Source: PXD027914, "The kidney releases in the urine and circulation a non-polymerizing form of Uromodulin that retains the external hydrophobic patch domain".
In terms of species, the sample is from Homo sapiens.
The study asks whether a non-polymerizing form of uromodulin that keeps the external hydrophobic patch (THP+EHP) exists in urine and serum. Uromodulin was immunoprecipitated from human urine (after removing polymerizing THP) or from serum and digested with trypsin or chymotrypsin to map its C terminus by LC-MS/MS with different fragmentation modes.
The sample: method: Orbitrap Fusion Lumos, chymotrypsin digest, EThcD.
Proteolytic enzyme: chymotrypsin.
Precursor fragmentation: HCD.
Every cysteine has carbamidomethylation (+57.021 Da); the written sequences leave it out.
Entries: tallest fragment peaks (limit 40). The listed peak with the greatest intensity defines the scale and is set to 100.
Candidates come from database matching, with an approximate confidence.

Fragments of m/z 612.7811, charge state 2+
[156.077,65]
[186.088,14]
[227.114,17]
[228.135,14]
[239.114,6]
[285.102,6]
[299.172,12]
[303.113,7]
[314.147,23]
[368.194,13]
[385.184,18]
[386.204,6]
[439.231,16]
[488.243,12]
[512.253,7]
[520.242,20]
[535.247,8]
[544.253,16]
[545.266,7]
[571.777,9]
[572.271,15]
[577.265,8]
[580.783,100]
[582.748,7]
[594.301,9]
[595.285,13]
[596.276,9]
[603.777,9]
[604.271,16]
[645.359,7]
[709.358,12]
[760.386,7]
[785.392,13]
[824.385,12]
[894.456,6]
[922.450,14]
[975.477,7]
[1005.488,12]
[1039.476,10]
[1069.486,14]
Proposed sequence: ANSQDIRHM(ox)H (0.99)
Modified residues: oxidation on M9 | Bond coverage: 8 of 9 | Observed mass: 1223.548 Da | Peptide ends: one end was not made by the enzyme
Peak assignments: 156.077 = y1, 186.088 = b2, 239.114 = y2-CH4SO, 285.102 = y2-H2O, 303.113 = y2, 488.243 = y8-CH4SO 2+, 520.242 = y8 2+, 535.247 = b9 2+, 545.266 = y9-CH4SO 2+, 577.265 = y9 2+, 580.783 = parent-CH4SO 2+, 596.276 = y4, 603.777 = parent-H2O 2+, 604.271 = parent-NH3 2+, 645.359 = y5-CH4SO, 709.358 = y5, 760.386 = y6-CH4SO, 785.392 = b7, 824.385 = y6, 894.456 = a8, 922.450 = b8, 975.477 = y8-CH4SO, 1005.488 = b9-CH4SO, 1039.476 = y8, 1069.486 = b9